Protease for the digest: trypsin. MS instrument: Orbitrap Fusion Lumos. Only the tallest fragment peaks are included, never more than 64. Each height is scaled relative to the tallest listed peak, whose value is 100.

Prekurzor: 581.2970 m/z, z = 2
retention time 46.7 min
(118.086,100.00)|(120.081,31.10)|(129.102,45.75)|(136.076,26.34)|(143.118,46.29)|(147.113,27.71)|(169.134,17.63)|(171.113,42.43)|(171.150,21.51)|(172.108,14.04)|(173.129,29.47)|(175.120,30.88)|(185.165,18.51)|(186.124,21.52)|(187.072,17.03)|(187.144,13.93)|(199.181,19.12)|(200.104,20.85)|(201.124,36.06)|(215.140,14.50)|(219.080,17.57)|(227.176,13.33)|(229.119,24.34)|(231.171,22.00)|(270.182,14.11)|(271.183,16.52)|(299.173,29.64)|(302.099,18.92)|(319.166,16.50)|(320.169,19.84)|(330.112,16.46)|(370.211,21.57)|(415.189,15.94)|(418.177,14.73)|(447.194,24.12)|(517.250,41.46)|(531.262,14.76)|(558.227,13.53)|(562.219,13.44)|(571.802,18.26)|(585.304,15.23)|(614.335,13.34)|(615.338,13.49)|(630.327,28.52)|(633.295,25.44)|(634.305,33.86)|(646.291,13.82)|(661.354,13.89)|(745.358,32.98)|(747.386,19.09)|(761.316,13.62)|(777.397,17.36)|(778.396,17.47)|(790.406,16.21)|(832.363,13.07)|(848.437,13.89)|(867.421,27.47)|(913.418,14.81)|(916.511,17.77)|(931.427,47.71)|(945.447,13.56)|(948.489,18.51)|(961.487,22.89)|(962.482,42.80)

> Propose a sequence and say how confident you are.
1) VAQAM(ox)LDEGLV - 0.99

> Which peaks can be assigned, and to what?
118.086 (y1) | 231.171 (y2) | 171.113 (b2) | 299.173 (b3) | 370.211 (b4) | 517.250 (b5) | 630.327 (b6) | 745.358 (b7) | 931.427 (b9) | 270.182 (y3-H2O) | 867.421 (b9-CH4SO) | 913.418 (b9-H2O) | 143.118 (a2) | 302.099 (internal-DEG) | 418.177 (internal-AQAM(ox)) | 447.194 (internal-AM(ox)LD)

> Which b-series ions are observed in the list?
b2, b3, b4, b5, b6, b7 and b9.

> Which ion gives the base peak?
What appears at m/z 118.086 is y1, namely the last residue (V), charge 1+.

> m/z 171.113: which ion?
m/z 171.113 represents b2, namely the first 2 residues (VA), charge 1+.

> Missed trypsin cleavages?
None present.